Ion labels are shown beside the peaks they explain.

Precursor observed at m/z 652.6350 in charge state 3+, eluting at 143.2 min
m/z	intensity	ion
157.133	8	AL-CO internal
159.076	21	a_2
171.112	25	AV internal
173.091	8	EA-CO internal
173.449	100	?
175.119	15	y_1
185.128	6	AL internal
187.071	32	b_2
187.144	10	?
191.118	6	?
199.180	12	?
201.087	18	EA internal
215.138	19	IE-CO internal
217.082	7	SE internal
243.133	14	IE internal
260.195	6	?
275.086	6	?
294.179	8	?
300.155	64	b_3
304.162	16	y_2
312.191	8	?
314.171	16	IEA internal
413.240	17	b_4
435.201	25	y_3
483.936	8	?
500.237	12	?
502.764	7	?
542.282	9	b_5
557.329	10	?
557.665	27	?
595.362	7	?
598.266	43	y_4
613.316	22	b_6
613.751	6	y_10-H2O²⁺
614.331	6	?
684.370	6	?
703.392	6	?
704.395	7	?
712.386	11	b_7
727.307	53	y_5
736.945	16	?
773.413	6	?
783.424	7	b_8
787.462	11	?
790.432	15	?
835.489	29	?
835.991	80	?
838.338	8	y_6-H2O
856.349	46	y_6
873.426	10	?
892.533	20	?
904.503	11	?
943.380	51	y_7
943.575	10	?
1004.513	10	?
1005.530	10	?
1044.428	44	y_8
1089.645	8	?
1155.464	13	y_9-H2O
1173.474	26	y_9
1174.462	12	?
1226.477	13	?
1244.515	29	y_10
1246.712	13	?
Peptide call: DALIEAVAETSEEYMER
Confidence: 0.99
Alternative assignments: nothing close
Modifications: none | Mass error: +0.1 ppm | Explained intensity: 56% | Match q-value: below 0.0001 | Protein match: Putative translation elongation factor G (CLOSTASPAR_05682, C0D8T3) | Protein positions: 213-229 | Order not fixed by the main ion series: D1-A2

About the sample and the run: Sample details: material: cell lysate; treatment: vehicle (DMSO); time: 4 h. The digestion used trypsin. The peptides were measured on Orbitrap Fusion.